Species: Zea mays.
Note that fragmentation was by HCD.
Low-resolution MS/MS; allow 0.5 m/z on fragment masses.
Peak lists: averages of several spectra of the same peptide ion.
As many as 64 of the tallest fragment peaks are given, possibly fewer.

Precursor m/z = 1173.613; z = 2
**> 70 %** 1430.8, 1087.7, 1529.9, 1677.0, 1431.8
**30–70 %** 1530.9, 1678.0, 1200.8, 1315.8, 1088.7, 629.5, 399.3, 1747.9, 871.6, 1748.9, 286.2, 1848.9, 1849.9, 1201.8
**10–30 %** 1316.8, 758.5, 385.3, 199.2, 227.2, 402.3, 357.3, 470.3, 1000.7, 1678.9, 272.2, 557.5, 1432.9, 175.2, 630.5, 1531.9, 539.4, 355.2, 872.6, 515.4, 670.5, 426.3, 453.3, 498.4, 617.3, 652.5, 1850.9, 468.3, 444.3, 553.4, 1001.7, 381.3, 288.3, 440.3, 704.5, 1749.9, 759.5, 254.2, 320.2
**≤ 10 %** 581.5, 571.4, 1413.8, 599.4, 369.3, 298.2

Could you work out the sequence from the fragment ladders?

With a charge of 2+, the precursor at m/z 1173.613 amounts to 2345.211 Da as a neutral molecule.

y ladder as read from the C-terminus, with water plus a proton (19.018) as the base:
y1 175.2: +156.2 = R
y2 288.3: +113.1 = L/I
y3 402.3: +114.0 = N
y4 515.4: +113.1 = L/I
y5 629.5: +114.1 = N
y6 758.5: +129.0 = E
y7 871.6: +113.1 = L/I
y8 1000.7: +129.1 = E
y9 1087.7: +87.0 = S
y10 1200.8: +113.1 = L/I
y11 1315.8: +115.0 = D
y12 1430.8: +115.0 = D
y13 1529.9: +99.1 = V
y14 1677.0: +147.1 = F
y15 1747.9: +70.9 = A
y16 1848.9: +101.0 = T
From the final y ion to the full peptide (MH+): 497.3 = a stretch of undetermined residues

b series, N-terminal residue first, counted from a proton (1.007):
b2 227.2: +226.2 = a mass that would fit E + P, or L/I + L/I
b4 399.3: +172.1 = a mass that would fit A + T, or D + G
b5 498.4: +99.1 = V
b6 599.4: +101.0 = T
b7 670.5: +71.1 = A

From these steps alone: [226.2][172.1]VTAFVDDLSELENLNLR. I and L are not distinguished.

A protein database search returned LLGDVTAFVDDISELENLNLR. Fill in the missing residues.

226.2 Da is LL, whose residues add up to 226.168.
172.1 Da is GD, whose residues add up to 172.048.
The peptide's calculated mass is 2345.211 Da.

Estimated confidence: very strong, 99%
Peak assignments:
* 175.2 = y(1)+
* 199.2 = a(2)+
* 227.2 = b(2)+
* 288.3 = y(2)+
* 381.3 = b(4)-H2O+
* 385.3 = y(3)-NH3+
* 399.3 = b(4)+
* 402.3 = y(3)+
* 470.3 = a(5)+
* 498.4 = b(5)+
* 515.4 = y(4)+
* 571.4 = a(6)+
* 581.5 = b(6)-H2O+
* 599.4 = b(6)+
* 629.5 = y(5)+
* 630.5 = y(5)+ isotope
* 652.5 = b(7)-H2O+
* 670.5 = b(7)+
* 758.5 = y(6)+
* 759.5 = y(6)+ isotope
* 871.6 = y(7)+
* 872.6 = y(7)+ isotope
* 1000.7 = y(8)+
* 1001.7 = y(8)+ isotope
* 1087.7 = y(9)+
* 1088.7 = y(9)+ isotope
* 1200.8 = y(10)+
* 1201.8 = y(10)+ isotope
* 1315.8 = y(11)+
* 1316.8 = y(11)+ isotope
* 1413.8 = y(12)-NH3+
* 1430.8 = y(12)+
* 1431.8 = y(12)+ isotope
* 1529.9 = y(13)+
* 1530.9 = y(13)+ isotope
* 1677.0 = y(14)+
* 1678.0 = y(14)+ isotope
* 1747.9 = y(15)+
* 1748.9 = y(15)+ isotope
* 1848.9 = y(16)+
* 1849.9 = y(16)+ isotope